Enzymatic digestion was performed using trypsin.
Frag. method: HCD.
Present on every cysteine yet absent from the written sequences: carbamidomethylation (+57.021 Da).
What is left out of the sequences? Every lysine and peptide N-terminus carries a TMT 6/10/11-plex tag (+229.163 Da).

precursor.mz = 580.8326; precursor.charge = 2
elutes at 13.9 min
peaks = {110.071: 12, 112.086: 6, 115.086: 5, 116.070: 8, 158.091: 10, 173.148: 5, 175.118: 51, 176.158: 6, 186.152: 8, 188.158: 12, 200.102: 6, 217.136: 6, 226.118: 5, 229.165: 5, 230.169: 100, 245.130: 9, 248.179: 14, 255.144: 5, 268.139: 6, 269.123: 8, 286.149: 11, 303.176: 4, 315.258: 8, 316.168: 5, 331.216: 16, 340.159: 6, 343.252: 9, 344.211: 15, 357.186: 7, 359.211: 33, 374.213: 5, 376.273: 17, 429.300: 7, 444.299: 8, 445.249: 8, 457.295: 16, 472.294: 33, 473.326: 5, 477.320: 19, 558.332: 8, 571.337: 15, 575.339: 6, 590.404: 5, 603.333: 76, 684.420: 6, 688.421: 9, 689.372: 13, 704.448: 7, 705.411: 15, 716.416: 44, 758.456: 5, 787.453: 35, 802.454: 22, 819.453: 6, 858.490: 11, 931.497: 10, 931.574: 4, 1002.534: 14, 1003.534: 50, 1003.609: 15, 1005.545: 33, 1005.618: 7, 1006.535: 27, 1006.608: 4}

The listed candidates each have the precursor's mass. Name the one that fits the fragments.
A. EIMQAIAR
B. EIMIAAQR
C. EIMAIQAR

Candidate B. b and y ion matches: 7 for A, 13 for B and 9 for C.

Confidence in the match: almost certain
Ions assigned:
m/z 112.086: immonium R-NH3
m/z 158.091: y1-NH3
m/z 175.118: y1
m/z 200.102: AQ internal
m/z 217.136: IM-CO internal
m/z 230.169: whole tag
m/z 245.130: IM internal
m/z 286.149: y2-NH3
m/z 303.176: y2
m/z 316.168: MIA internal
m/z 331.216: a1
m/z 357.186: y3-NH3
m/z 359.211: b1
m/z 374.213: y3
m/z 444.299: a2
m/z 445.249: y4
m/z 472.294: b2
m/z 558.332: y5
m/z 575.339: a3
m/z 603.333: b3
m/z 688.421: a4
m/z 689.372: y6
m/z 716.416: b4
m/z 787.453: b5
m/z 802.454: y7
m/z 858.490: b6